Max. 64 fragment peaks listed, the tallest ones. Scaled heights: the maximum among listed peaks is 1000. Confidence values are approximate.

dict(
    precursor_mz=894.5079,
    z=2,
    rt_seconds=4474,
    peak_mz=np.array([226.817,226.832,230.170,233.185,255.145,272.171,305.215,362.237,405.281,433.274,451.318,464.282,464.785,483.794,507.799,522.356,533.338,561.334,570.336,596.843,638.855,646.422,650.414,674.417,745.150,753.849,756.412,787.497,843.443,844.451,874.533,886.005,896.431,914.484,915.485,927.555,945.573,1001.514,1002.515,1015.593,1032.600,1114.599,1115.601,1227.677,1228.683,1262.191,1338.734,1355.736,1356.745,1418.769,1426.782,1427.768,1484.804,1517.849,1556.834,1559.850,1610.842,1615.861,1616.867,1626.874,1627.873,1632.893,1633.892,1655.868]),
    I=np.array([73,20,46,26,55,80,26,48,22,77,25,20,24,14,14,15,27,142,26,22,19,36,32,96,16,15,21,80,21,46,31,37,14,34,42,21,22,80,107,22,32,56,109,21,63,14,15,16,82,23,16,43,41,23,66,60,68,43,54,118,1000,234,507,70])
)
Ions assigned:
272.171  y2
570.336  y6
756.412  y7
843.443  y8
914.484  y9
1001.514  y10
1114.599  y11
1227.677  y12
1355.736  y13
1426.782  y14
362.237  b1
433.274  b2
561.334  b3
674.417  b4
787.497  b5
874.533  b6
945.573  b7
1032.600  b8
255.145  y2-NH3
1338.734  y13-NH3
927.555  b7-H2O
405.281  a2
533.338  a3
646.422  a4
886.005  precursor-NH3++
305.215  cleaved tag
Proposed peptides:
#1 (+304.21)-GAQIISASWGAAVPR, 0.99
Elemental formula: C74[13C]7H131N21[15N]2O22 | Monoisotopic mass: 1787.0015 Da | Mass error: -0.1 ppm | Intensity explained: 26% | Species: Bdellovibrio bacteriovorus | Neutral mass: 1787.001 Da

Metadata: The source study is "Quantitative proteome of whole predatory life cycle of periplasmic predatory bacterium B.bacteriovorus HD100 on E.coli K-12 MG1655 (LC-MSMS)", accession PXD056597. Sampled organism(s): Bdellovibrio bacteriovorus HD100. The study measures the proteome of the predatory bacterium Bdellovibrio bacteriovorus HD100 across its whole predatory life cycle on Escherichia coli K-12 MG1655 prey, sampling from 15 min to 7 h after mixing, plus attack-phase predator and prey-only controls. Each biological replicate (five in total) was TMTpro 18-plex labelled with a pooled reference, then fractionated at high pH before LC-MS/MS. Experimental condition: strain: HD100 and K-12 MG1655; material: cell pellet; genotype: wild type; medium: Ca/HEPES buffer. The digestion used trypsin. The experiment used Orbitrap Fusion Lumos as its mass spectrometer.